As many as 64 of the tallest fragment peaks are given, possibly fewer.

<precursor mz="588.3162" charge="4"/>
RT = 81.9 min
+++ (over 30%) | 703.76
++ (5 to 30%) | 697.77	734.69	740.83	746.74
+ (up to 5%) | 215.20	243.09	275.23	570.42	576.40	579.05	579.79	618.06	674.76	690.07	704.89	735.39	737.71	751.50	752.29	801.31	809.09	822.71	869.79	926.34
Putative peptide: IESGIIHVGDEVEILGLGEDKK 99%
Monoisotopic mass: 2349.2428 Da | Precursor mass error: -3.0 ppm | Share of listed intensity explained: 80% | Cleavages seen: 6 of 21 | Protein: Elongation factor Tu (tuf, Q8A463) | Organism: Bacteroides thetaiotaomicron | Precursor neutral mass: 2349.236 Da | Order not fixed by the main ion series: I1-E2, G4-I5, G9-K22
Identified fragments:
a2	215.20
b2	243.09
y17^3	618.06
y19^3	674.76
y20^3	703.76
y21-H2O^3 or y21-NH3^3	740.83
b14^2 or y21^3	746.74
y14^2	751.50
y15^2	801.31
y16^2	869.79

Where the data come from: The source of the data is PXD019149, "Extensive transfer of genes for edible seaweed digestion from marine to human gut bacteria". The analysed material came from Bacteroides thetaiotaomicron. Conditions of this sample: strain: 3731. Proteolytic enzyme: trypsin. Instrument used: LTQ Orbitrap Classic. Fragmentation used: CID. Expect fragment mass errors of up to 0.5 m/z.